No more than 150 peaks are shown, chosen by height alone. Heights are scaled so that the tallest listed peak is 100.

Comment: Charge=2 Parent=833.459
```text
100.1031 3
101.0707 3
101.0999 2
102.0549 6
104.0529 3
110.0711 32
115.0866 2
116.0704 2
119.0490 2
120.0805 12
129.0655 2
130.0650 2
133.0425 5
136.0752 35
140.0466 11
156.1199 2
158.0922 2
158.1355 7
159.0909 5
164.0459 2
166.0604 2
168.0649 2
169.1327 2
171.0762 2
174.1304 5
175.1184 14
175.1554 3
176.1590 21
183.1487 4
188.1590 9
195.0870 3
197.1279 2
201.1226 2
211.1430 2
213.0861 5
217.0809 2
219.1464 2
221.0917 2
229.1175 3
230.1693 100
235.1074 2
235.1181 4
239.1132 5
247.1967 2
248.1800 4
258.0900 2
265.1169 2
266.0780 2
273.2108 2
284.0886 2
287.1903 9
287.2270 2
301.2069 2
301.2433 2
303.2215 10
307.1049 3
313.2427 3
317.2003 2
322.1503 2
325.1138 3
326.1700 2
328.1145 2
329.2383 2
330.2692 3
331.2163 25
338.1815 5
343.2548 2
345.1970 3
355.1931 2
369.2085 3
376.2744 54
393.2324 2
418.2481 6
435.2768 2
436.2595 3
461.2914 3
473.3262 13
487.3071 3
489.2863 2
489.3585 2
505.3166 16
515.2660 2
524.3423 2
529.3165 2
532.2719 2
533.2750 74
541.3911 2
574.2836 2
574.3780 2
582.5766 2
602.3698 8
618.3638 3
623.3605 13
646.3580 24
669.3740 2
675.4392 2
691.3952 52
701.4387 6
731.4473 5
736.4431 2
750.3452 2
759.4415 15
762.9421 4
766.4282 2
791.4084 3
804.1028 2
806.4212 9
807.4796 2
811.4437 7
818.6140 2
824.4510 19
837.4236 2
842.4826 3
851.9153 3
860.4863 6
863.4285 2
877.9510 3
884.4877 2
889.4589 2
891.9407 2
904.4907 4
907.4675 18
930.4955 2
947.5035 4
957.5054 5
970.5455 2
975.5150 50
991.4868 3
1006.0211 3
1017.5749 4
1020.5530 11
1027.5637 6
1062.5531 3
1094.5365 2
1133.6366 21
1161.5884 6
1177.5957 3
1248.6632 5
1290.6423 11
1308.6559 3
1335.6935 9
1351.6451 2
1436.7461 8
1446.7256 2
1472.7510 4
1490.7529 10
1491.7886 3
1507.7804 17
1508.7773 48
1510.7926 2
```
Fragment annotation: 376.2744 [y1+ +K(tmt)]; 505.3166 [y2+ +E]; 691.3952 [y3+ +W]; 806.4212 [y4+ +D]; 907.4675 [y5+ +T]; 1020.5530 [y6+ +L]; 1133.6366 [y7+ +L]; 1248.6632 [y8+ +D]; 1335.6935 [y9+ +S]; 331.2163 [b1+ +(tmt)-T]; 418.2481 [b2+ +S]; 533.2750 [b3+ +D]; 646.3580 [b4+ +L]; 759.4415 [b5+ +L]; 860.4863 [b6+ +T]; 975.5150 [b7+ +D]; 1161.5884 [b8+ +W]; 1290.6423 [b9+ +E]; 487.3071 [y2-H2O+]; 889.4589 [y5-H2O+]; 515.2660 [b3-H2O+]; 842.4826 [b6-H2O+]; 957.5054 [b7-H2O+]; 303.2215 [a1+]; 618.3638 [a4+]; 731.4473 [a5+]; 824.4510 [parent-H2O++]; 201.1226 [int DL-CO]; 217.0809 [int TD]; 229.1175 [int DL]; 102.0549 [imm. E]; 159.0909 [imm. W]; 230.1693 [cleaved tag]
Sequences that fit:
1. (tmt)-TSDLLTDWEK(tmt) (confidence 99%)
Molecular formula: C69[13C]8H122N14[15N]2O24 | Monoisotopic mass: 1664.9027 Da | Bonds covered: 9 of 9 | Species: Nematostella vectensis

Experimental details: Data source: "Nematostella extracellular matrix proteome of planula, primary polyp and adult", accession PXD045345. Sample origin: Nematostella vectensis. Conditions of this sample: material: decellularized mesoglea (extracellular matrix). The peptides come from proteins digested with trypsin. Measured on Q Exactive.